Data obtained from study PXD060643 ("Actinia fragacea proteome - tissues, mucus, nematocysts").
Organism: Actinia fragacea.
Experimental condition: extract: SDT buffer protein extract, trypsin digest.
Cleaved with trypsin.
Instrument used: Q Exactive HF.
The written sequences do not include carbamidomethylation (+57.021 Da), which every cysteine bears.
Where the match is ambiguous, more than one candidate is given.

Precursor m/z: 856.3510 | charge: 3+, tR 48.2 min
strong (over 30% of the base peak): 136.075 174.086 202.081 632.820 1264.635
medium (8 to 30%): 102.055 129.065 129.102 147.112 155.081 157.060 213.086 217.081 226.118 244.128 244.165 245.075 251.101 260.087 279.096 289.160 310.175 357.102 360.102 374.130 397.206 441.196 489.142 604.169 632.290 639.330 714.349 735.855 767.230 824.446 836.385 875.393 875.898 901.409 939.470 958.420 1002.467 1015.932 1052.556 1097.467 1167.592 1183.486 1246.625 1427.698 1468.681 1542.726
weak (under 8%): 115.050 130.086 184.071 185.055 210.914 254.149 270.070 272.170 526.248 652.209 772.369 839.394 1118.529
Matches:
1) NSGDYDDEEDYPDLDGKLESYK (confidence 0.90)
Molecular formula: C109H155N25O47; Theoretical neutral mass: 2566.0507 Da; Share of listed intensity explained: 73%; Protein: Allograft inflammatory factor 1-like isoform X1 (LOC116296482, A0A6P8I5U8)
Ions assigned:
  147.112 y1
  310.175 y2
  397.206 y3
  526.248 y4
  639.330 y5
  824.446 y7
  939.470 y8
  1052.556 y9
  1167.592 y10
  1264.635 y11
  632.820 y11++
  1427.698 y12
  714.349 y12++
  1542.726 y13
  836.385 y14++
  958.420 y16++
  1015.932 y17++
  1097.467 y18++
  1183.486 y20++
  202.081 b2
  374.130 b4
  129.102 y1-H2O
  130.086 y1-NH3
  1246.625 y11-H2O
  184.071 b2-H2O
  185.055 b2-NH3
  357.102 b4-NH3
  174.086 a2
  213.086 PD internal
  217.081 ES internal
  245.075 DE internal
  251.101 SY internal
  260.087 SGD internal
  279.096 DY internal
  360.102 DDE internal
  441.196 PDLD internal
  489.142 DDEE internal
  102.055 Imm-E
  136.075 Imm-Y